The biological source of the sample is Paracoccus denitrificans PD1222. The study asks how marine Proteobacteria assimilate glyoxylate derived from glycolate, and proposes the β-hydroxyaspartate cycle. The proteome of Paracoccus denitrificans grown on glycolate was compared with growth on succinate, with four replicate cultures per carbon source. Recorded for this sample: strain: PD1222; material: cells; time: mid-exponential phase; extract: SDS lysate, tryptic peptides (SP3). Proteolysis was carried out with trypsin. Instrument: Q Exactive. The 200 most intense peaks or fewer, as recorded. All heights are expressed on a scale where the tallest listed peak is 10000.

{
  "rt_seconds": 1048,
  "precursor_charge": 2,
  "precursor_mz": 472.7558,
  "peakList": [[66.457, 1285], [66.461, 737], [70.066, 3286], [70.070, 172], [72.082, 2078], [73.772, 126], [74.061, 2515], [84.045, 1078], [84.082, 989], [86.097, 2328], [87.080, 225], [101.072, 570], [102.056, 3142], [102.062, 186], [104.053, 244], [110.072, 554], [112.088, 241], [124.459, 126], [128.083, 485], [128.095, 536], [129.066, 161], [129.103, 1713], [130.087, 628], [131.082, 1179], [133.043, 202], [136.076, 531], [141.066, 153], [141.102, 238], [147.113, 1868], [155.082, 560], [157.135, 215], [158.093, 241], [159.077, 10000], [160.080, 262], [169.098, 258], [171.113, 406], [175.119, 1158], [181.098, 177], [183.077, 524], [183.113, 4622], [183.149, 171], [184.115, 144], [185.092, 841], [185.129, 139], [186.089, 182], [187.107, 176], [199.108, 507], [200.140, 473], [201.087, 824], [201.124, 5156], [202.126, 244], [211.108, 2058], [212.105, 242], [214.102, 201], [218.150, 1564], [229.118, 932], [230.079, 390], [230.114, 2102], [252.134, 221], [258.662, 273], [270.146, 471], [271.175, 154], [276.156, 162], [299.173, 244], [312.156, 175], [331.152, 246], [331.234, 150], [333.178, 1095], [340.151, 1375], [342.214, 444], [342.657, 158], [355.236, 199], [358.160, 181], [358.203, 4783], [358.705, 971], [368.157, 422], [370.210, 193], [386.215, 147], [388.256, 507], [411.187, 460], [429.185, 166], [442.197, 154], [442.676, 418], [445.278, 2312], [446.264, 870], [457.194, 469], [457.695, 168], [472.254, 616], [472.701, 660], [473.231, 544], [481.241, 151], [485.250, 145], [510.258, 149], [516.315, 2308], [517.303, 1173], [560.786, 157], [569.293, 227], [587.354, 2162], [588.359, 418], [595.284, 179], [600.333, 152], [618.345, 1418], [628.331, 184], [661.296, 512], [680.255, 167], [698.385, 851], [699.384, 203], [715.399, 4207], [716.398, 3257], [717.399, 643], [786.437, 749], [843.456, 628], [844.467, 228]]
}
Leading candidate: TGAPTAIGEK, almost certain, 99%
Modified residues: none
Theoretical neutral mass: 943.4975 Da
Error: -0.4 ppm
Matched intensity: 54%
Bond coverage: 9 of 9
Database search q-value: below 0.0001
Protein: Beta-lactamase domain protein (Pden_4706, A1BB73)
Residues: 106-115
Organism: Paracoccus denitrificans
Residues the ladder does not order: none
Ion assignments: 159.077 = b2; 358.203 = y7 2+; 715.399 = y7; 70.066 = imm P; 716.398 = y7 M+1; 102.056 = imm E; 74.061 = a1; 86.097 = imm L/I; 230.114 = b3; 147.113 = y1; 129.103 = y1-H2O; 618.345 = y6; 131.082 = a2; 517.303 = y5; 333.178 = y3; 84.045 = imm E-H2O; 84.082 = imm K-NH3; 358.705 = y7 2+ M+1; 446.264 = y4; 786.437 = y8; 717.399 = y7 M+2; 130.087 = y1-NH3; 843.456 = y9; 101.072 = int GA-CO; 199.108 = int PT; 270.146 = int APT; 171.113 = int IG; 160.080 = b2 M+1; 169.098 = int AP; 212.105 = b3-H2O; 141.102 = int AP-CO; 569.293 = int PTAIGE; 252.134 = int APT-H2O; 157.135 = int AI-CO; 181.098 = int PT-H2O; 276.156 = y2; 129.066 = int GA; 141.066 = b2-H2O; 600.333 = y6-H2O; 481.241 = b6-H2O; 185.129 = int AI